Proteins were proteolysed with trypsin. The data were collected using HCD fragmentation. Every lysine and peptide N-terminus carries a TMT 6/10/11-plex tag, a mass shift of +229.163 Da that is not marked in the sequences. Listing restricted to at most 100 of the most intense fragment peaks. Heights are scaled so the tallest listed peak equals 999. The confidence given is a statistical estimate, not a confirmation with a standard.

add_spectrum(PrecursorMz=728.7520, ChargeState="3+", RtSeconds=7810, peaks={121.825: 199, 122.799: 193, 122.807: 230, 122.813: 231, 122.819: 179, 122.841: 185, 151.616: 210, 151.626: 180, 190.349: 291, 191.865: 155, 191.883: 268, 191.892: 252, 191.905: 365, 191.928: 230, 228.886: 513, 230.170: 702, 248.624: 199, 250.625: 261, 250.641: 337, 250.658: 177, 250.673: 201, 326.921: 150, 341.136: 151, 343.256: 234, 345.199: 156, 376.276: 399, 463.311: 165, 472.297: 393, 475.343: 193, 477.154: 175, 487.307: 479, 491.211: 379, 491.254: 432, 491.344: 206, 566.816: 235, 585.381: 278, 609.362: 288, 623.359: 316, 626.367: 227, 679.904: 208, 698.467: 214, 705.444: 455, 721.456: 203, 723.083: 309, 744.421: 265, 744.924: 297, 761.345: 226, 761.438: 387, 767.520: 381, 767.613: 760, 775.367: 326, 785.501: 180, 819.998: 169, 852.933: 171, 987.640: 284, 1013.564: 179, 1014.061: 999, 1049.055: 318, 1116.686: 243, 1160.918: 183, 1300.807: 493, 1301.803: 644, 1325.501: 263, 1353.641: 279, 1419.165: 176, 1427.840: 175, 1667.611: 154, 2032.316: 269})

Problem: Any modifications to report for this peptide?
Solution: No.

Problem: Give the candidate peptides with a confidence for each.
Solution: DSDIDKIIEAYSK
Confidence: 99%
Other possibilities: n/a

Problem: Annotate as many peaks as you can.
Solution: y1+ 376.276; y2+ 463.311; y3+ 626.367; y8++ 705.444; b1+ 345.199; b5+ 775.367; b6++ 566.816; b7++ 623.359; b8++ 679.904; b9++ 744.421; prec-NH3+++ 723.083; intact tag 230.170; b9++ M+1 744.924

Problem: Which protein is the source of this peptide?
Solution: site-specific DNA-methyltransferase (adenine-specific) (BWR10_10020, A0AAX0JZ31), residues 448 to 460.